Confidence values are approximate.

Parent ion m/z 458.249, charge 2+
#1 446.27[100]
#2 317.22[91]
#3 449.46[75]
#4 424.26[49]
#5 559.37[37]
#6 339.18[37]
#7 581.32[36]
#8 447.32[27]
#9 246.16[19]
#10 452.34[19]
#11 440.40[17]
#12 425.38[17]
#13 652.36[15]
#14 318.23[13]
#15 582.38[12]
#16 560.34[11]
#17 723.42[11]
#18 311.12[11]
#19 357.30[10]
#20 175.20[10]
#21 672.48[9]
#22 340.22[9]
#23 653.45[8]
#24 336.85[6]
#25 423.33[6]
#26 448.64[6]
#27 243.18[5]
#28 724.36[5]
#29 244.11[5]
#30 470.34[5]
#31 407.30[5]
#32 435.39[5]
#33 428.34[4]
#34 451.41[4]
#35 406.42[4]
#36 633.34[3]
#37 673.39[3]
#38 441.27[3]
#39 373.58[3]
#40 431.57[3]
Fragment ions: 175.20: y1 +R, 246.16: y2 +A, 317.22: y3 +A, 446.27: y4 +E, 559.37: y5 +L, 672.48: y6 +L, 336.85: y6 2+, 244.11: b2 +EN, 357.30: b3 +L, 470.34: b4 +L, 428.34: y4-H2O, 339.18: b3-H2O, 452.34: b4-H2O, 581.32: b5-H2O, 652.36: b6-H2O, 723.42: b7-H2O, 449.46: p-H2O 2+, 447.32: y4 isotope, 560.34: y5 isotope, 582.38: b5-H2O isotope, 673.39: y6 isotope
Call: ENLLEAAR - almost certain
Mods: none; Formula: C38H66N12O14; Theoretical neutral mass: 914.4821 Da; Bonds covered: 6 of 7; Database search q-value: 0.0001; Precursor neutral mass: 914.483 Da; Order taken from the database: E1-N2

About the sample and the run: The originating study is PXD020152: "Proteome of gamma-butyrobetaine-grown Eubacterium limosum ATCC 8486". The sample comes from Eubacterium limosum. Sample conditions: strain: ATCC 8486; genome: CP019962.1; material: cells; treatment: gamma-butyrobetaine as growth substrate; dose: 50 mM; medium: defined anaerobic low salt medium. Digestion: trypsin. MS used: Orbitrap Fusion. Expect fragment mass errors of up to 0.5 m/z.